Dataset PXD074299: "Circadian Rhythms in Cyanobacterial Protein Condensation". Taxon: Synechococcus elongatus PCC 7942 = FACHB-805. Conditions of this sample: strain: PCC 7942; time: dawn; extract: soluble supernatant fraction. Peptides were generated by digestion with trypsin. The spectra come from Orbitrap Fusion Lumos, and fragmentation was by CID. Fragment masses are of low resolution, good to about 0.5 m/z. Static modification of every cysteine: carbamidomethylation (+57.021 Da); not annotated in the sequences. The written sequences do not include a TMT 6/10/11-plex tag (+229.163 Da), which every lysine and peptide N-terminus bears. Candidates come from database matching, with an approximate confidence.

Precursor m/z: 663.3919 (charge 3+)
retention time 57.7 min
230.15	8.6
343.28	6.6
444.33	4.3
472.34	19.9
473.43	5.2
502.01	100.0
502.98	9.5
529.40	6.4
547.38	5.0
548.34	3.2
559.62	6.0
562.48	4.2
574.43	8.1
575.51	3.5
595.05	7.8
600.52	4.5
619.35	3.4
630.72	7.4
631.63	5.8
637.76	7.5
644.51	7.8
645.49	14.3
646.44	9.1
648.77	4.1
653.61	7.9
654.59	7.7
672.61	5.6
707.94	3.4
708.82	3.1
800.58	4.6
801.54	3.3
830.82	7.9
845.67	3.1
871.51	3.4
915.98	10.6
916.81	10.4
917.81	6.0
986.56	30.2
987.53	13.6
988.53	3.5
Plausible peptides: {"VAAEAEAN[+0.9840]KAPTK": "99%"}
Molecular formula: C79[13C]12H153N18[15N]3O27
Error: -1.0 ppm
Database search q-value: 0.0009
Source protein: Uncharacterized protein (Synpcc7942_0843, Q31PZ5)
Location: 98-110
What each peak is: 502.01 -> y5^2, 986.56 -> b8, 645.49 -> y4, 987.53 -> b8+i, 574.43 -> y3, 595.05 -> y7^2, 559.62 -> y6^2, 672.61 -> b9^2, 800.58 -> b6, 600.52 -> b4, 575.51 -> y3+i, 707.94 -> b10^2, 871.51 -> b7